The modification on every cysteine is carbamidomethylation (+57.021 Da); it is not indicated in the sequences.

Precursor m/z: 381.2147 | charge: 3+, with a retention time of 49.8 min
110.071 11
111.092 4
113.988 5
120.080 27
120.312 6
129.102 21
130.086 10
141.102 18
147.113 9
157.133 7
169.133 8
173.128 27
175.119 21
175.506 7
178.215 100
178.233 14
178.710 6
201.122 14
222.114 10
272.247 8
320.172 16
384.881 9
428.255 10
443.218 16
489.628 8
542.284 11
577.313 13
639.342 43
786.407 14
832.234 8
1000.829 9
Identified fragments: 175.119 (y1), 443.218 (y3), 222.114 (y3++), 542.284 (y4), 639.342 (y5), 320.172 (y5++), 786.407 (y6), 110.071 (immonium H), 120.080 (immonium F)
Best hit: LK[+114.0429]FPVHMR, very high
Modified residues: a diglycine remnant of ubiquitin on K2
Molecular formula: C52H84N16O11S
Calculated monoisotopic mass: 1140.6226 Da
Mass error: -0.3 ppm
Matched intensity: 35%
Bonds covered: 5 of 7
Source protein: E3 ubiquitin-protein ligase NEDD4-like (NEDD4L, Q96PU5)
Location: 530-537
Precursor neutral mass: 1140.622 Da
Order not shown by the fragments: L1-K2, H6-M7

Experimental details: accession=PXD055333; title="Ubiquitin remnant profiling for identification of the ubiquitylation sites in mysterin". Sample from Homo sapiens. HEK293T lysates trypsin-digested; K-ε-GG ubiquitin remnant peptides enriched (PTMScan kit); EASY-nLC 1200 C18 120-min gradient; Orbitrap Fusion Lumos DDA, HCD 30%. The sample: strain: HEK293T; material: cells; genotype: mysterin wild type overexpression; extract: K-ε-GG ubiquitin remnant peptide enrichment. Cleaved with trypsin. Tandem mass spectra were obtained on Orbitrap Fusion Lumos by means of HCD fragmentation.